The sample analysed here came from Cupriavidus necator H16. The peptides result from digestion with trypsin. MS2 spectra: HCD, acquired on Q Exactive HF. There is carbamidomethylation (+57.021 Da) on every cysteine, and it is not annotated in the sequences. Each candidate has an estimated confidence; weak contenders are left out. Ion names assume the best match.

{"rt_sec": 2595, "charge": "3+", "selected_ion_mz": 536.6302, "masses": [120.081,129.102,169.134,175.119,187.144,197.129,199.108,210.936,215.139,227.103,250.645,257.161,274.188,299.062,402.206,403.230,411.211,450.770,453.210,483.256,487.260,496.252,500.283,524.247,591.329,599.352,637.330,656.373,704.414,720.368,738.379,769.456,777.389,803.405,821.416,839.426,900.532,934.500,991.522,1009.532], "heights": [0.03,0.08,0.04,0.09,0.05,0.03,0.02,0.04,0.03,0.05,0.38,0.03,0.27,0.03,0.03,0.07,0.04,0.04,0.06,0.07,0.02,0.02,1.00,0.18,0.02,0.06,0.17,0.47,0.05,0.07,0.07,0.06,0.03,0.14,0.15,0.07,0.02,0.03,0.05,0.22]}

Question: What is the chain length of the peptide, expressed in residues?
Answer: It has 15 residues.

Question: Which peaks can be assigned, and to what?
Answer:
175.119  y1 +R
274.188  y2 +V
403.230  y3 +E
500.283  y4 +P
250.645  y4(2+)
599.352  y5 +V
656.373  y6 +G
769.456  y7 +L
453.210  b4
524.247  b5 +A
637.330  b6 +L
738.379  b7 +T
839.426  b8 +T
1009.532  b10 +LG
257.161  y2-NH3
483.256  y4-NH3
720.368  b7-H2O
821.416  b8-H2O
411.211  b8-H2O(2+)
934.500  b9-H2O
991.522  b10-H2O
496.252  a5
169.134  int. VP-CO
187.144  int. LT-CO
197.129  int. VP
199.108  int. PE-CO
215.139  int. LT
227.103  int. PE

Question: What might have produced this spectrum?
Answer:
#1 SDIHALTTLGVPEVR: 0.99

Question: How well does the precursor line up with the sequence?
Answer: We calculate m/z 536.6299, so the error is +0.6 ppm.